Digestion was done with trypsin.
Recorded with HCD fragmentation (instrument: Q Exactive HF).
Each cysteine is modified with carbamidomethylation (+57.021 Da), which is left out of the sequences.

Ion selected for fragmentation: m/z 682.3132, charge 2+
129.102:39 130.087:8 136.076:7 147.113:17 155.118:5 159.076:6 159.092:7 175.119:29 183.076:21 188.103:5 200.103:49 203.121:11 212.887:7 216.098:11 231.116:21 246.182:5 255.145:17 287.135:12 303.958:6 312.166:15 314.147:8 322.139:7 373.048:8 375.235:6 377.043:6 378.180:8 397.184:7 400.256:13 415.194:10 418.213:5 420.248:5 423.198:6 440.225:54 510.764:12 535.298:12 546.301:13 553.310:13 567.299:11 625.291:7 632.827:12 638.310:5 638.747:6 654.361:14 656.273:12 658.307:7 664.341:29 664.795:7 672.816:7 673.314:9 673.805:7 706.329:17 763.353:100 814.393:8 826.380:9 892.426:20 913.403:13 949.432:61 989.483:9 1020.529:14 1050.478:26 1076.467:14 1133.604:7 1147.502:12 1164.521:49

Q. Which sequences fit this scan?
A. AQNTWGCGNSLR
Assignment confidence: very strong
Also possible: -

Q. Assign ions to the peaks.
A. [(159.092, "imm W"), (175.119, "y1"), (183.076, "b2-NH3"), (188.103, "internal-NT-CO"), (200.103, "b2"), (216.098, "internal-NT"), (314.147, "b3"), (375.235, "y3"), (397.184, "b4-H2O"), (415.194, "b4"), (546.301, "y5"), (673.314, "precursor-H2O^2"), (673.805, "precursor-NH3^2"), (706.329, "y6"), (763.353, "y7"), (949.432, "y8"), (1050.478, "y9"), (1147.502, "y10-NH3"), (1164.521, "y10")]
Looks chimeric with: TGQYSGIYDCAK/2 at m/z 681.81, with y1 147.113, b2 159.076, b3 287.135, y3 378.180, y5 656.273, y7 826.380, y8 913.403, y9 1076.467